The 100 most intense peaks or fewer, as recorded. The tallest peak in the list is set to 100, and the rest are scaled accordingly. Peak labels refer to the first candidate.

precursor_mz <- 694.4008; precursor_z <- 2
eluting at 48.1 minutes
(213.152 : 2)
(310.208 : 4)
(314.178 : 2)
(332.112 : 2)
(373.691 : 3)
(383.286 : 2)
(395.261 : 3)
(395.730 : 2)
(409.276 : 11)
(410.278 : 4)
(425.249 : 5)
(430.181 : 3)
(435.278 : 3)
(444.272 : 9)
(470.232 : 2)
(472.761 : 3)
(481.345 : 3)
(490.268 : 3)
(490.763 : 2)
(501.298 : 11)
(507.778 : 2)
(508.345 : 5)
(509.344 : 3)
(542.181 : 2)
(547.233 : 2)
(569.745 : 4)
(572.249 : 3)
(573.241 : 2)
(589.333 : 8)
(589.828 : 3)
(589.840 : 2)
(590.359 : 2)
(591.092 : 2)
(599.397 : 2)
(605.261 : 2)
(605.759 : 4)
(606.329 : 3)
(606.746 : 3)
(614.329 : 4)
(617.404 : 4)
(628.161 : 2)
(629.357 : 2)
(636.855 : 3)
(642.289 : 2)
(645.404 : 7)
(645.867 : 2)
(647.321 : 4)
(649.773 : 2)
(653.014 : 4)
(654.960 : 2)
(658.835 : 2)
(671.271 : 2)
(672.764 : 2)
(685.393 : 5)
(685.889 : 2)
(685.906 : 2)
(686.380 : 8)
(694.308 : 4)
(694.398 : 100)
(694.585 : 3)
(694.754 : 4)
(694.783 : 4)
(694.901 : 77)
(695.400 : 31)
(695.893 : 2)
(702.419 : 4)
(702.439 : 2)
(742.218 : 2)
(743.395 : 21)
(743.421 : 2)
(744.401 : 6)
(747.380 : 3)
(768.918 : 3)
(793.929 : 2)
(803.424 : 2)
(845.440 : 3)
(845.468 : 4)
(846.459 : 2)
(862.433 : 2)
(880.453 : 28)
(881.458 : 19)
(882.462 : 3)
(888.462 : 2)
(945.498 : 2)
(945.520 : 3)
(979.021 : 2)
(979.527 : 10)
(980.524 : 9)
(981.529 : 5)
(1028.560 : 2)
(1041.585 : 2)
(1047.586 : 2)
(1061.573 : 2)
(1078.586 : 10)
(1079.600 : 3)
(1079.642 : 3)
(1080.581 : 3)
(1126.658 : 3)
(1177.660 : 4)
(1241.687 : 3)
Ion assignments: 444.272: y4; 501.298: y5; 629.357: y7; 686.380: y8; 743.395: y9; 880.453: y10; 979.527: y11; 490.268: y11++; 1078.586: y12; 1177.660: y13; 589.333: y13++; 645.867: y14++; 310.208: b3; 409.276: b4; 508.345: b5; 645.404: b6; 702.439: b7; 472.761: b11++; 1041.585: b12; 1241.687: b14; 862.433: y10-H2O; 1061.573: y12-NH3; 617.404: a6; 685.393: precursor-H2O++; 694.398: precursor++; 410.278: b4 M+1; 509.344: b5 M+1; 589.840: y13++ M+1; 685.889: precursor-H2O++ M+1; 744.401: y9 M+1; 881.458: y10 M+1; 882.462: y10 M+2; 980.524: y11 M+1; 981.529: y11 M+2
Top candidate: PIVVVHGGGAGPISK [high, 99%]
Calculated mass: 1386.7983 Da
Error: -8.1 ppm
Matched intensity: 53%
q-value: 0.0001
Measured neutral mass: 1386.787 Da

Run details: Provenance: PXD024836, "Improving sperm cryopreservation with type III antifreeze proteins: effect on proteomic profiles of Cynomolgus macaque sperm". The peptides result from digestion with trypsin. MS used: timsTOF Pro.